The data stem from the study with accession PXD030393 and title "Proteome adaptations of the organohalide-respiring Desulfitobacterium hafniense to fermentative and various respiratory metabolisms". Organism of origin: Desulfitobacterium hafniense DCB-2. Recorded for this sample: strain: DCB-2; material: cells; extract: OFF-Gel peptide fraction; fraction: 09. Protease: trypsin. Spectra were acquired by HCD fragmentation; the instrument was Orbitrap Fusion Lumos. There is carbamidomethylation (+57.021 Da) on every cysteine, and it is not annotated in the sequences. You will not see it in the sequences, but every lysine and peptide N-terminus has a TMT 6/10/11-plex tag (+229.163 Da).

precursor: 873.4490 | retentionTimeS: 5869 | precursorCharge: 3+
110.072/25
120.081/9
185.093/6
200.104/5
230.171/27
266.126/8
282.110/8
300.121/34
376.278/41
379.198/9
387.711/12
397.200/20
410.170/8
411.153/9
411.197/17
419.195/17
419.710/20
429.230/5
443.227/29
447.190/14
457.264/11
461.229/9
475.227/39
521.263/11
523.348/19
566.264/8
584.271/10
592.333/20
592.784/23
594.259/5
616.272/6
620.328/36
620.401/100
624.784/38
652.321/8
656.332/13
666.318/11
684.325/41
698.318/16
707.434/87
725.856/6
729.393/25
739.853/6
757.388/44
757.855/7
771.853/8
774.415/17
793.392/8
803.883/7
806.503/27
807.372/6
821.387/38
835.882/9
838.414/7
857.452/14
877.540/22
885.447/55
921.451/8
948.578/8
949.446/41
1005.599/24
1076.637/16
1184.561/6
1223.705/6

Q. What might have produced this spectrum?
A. GM(ox)SYHQPSDFFAGAAVSPFK
Chance of being right: 99%

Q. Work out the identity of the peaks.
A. 376.278 y(1), 523.348 y(2), 620.401 y(3), 707.434 y(4), 806.503 y(5), 877.540 y(6), 948.578 y(7), 1005.599 y(8), 1076.637 y(9), 1223.705 y(10), 521.263 b(3), 684.325 b(4), 821.387 b(5), 411.197 b(5)^2, 949.446 b(6), 475.227 b(6)^2, 624.784 b(9)^2, 698.318 b(10)^2, 771.853 b(11)^2, 807.372 b(12)^2, 835.882 b(13)^2, 457.264 b(3)-CH4SO, 620.328 b(4)-CH4SO, 666.318 b(4)-H2O, 757.388 b(5)-CH4SO, 885.447 b(6)-CH4SO, 1184.561 b(9)-CH4SO, 616.272 b(9)-NH3^2, 656.332 a(4), 793.392 a(5), 921.451 a(6), 185.093 int(PS), 200.104 int(AGA), 266.126 int(HQ), 282.110 int(PSD-H2O), 300.121 int(PSD), 447.190 int(PSDF), 594.259 int(PSDFF), 110.072 Imm-H, 120.081 Imm-F, 230.171 cleaved tag

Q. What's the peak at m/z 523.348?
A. The peak at m/z 523.348 belongs to y(2), i.e. the last 2 residues (FK), charge 1+.